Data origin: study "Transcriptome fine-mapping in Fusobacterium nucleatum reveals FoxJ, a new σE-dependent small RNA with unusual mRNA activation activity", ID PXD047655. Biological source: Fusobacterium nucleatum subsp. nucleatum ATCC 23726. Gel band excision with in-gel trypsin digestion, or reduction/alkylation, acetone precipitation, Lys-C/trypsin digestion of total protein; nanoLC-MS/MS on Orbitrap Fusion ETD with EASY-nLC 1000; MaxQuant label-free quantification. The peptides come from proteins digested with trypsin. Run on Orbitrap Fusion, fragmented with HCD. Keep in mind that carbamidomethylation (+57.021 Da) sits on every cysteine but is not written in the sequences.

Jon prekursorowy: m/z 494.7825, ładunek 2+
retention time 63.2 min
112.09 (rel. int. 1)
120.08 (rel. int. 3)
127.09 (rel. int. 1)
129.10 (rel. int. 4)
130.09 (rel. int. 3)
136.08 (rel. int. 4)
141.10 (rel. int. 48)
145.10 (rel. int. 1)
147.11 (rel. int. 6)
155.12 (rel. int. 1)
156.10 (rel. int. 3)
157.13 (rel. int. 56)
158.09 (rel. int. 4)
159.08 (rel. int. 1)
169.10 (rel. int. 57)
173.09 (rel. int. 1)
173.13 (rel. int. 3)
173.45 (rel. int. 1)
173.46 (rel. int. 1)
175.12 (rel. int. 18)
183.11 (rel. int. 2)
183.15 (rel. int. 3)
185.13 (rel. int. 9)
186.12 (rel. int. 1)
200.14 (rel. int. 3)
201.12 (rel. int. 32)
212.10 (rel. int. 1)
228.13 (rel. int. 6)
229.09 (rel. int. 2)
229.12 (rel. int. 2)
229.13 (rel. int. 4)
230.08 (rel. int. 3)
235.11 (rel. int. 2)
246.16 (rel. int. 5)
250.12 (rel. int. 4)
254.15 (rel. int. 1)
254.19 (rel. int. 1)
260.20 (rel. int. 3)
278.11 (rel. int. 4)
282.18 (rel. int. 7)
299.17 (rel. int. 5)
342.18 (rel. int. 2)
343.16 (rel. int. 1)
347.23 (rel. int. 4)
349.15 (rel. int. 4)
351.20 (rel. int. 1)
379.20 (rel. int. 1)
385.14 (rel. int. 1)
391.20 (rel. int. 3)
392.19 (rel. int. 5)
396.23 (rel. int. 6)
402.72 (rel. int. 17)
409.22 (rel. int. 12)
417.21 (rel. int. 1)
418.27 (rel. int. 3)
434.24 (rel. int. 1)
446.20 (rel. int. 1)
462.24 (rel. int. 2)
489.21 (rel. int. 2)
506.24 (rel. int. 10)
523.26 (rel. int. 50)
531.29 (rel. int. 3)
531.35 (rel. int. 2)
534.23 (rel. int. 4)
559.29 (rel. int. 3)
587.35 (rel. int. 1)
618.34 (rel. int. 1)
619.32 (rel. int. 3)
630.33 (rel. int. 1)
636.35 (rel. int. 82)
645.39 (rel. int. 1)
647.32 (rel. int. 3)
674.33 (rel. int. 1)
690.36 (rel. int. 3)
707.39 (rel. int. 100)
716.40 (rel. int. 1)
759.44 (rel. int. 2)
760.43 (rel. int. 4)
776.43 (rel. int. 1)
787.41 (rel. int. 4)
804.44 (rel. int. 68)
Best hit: AIPAINYAR
Probability: 0.99
Next best: none in contention
PTMs: none | Molecular formula: C45H73N13O12 | Bond coverage: 7 of 8 | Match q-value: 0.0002 | Stretches of unproven order: A1-I2
Identified fragments: [(707.39, "y6"), (636.35, "y5"), (804.44, "y7"), (169.10, "internal-PA"), (157.13, "a2"), (523.26, "y4"), (141.10, "internal-PA-CO"), (175.12, "y1"), (402.72, "y7++"), (409.22, "y3"), (506.24, "y4-NH3"), (185.13, "b2"), (282.18, "b3"), (228.13, "internal-IN"), (396.23, "internal-PAIN"), (392.19, "y3-NH3"), (246.16, "y2"), (299.17, "internal-AIN"), (136.08, "imm(Y)"), (278.11, "internal-NY"), (229.13, "y2-NH3"), (250.12, "internal-NY-CO"), (349.15, "internal-NYA"), (787.41, "y7-NH3"), (158.09, "y1-NH3"), (619.32, "y5-NH3"), (690.36, "y6-NH3"), (391.20, "internal-INY"), (200.14, "internal-IN-CO"), (559.29, "internal-PAINY"), (462.24, "internal-AINY"), (235.11, "internal-YA"), (112.09, "imm(R-NH3)"), (630.33, "internal-PAINYA"), (254.19, "a3")]
Another precursor seems to contribute: DINNLASIK (2+), giving y1 147.11, b2 229.12, y2 260.20, b3 343.16, y3 347.23, y4 418.27, y5 531.35, y6 645.39, y7 759.44